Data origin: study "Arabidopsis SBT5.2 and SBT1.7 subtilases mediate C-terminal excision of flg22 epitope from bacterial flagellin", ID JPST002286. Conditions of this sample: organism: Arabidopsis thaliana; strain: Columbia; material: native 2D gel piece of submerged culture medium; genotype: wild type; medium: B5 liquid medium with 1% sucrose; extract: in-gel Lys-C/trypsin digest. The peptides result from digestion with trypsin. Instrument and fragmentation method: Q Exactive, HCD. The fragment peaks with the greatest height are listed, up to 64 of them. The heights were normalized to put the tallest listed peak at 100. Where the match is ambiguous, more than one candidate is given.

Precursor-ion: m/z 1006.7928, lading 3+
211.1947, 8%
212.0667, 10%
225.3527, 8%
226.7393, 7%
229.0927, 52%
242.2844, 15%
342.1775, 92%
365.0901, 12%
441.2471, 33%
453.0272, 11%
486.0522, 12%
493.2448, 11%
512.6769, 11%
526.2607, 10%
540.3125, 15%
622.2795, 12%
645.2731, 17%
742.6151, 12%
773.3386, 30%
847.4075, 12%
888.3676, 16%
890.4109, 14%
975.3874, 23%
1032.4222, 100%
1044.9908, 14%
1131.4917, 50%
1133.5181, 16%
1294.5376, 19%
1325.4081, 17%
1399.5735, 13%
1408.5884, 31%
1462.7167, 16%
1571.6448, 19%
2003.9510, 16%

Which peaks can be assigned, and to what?
y4: 645.2731
y5: 773.3386
y6: 888.3676
y7: 975.3874
y8: 1032.4222
y9: 1131.4917
y10: 1294.5376
y11: 1408.5884
y12: 1571.6448
b2: 229.0927
b3: 342.1775
b4: 441.2471
b5: 540.3125
b2-NH3: 212.0667

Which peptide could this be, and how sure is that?
NNLVVSGYGSTQQVYNYVGSDQC[Carbamidomethyl]YFR
Confidence: 99%

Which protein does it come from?
(thale cress) hypothetical protein (AT9943_LOCUS11069, A0A7G2EQ97, Arabidopsis thaliana), residues 1002 to 1027 (shared; other genes: 2).